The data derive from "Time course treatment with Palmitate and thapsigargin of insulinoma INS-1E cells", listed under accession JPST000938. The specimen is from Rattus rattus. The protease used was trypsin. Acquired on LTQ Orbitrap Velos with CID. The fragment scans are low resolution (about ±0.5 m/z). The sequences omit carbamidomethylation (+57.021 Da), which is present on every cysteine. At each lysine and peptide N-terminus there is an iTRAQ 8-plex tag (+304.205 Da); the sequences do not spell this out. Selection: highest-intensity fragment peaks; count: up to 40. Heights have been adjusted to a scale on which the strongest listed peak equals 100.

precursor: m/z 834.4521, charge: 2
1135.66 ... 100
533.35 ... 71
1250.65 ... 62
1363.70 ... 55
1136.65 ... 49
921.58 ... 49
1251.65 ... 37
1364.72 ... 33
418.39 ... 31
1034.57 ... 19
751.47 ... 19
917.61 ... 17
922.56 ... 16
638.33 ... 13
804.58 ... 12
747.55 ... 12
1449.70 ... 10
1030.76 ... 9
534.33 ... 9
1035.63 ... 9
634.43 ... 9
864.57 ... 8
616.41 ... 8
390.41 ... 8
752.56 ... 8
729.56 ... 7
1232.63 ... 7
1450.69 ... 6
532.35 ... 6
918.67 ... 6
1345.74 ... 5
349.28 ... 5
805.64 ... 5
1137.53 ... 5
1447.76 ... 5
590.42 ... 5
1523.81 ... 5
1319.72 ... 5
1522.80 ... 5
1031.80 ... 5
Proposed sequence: IDTLGLLCESSR (prob. 0.99)
Calculated mass: 1666.8867 Da | Residues the ladder does not order: C8-E9, S10-R12
Assignments: {"y3": 349.28, "a1": 390.41, "b1": 418.39, "b2": 533.35, "b2 isotope": 534.33, "b3-18": 616.41, "b3": 634.43, "y5": 638.33, "b4-18": 729.56, "b4": 747.55, "y6": 751.47, "y6 isotope": 752.56, "b5": 804.58, "b5 isotope": 805.64, "y7": 864.57, "b6": 917.61, "b6 isotope": 918.67, "y8": 921.58, "y8 isotope": 922.56, "b7": 1030.76, "b7 isotope": 1031.80, "y9": 1034.57, "y9 isotope": 1035.63, "y10": 1135.66, "y10 isotope": 1136.65, "y11-18": 1232.63, "y11": 1250.65, "y11 isotope": 1251.65, "b9": 1319.72}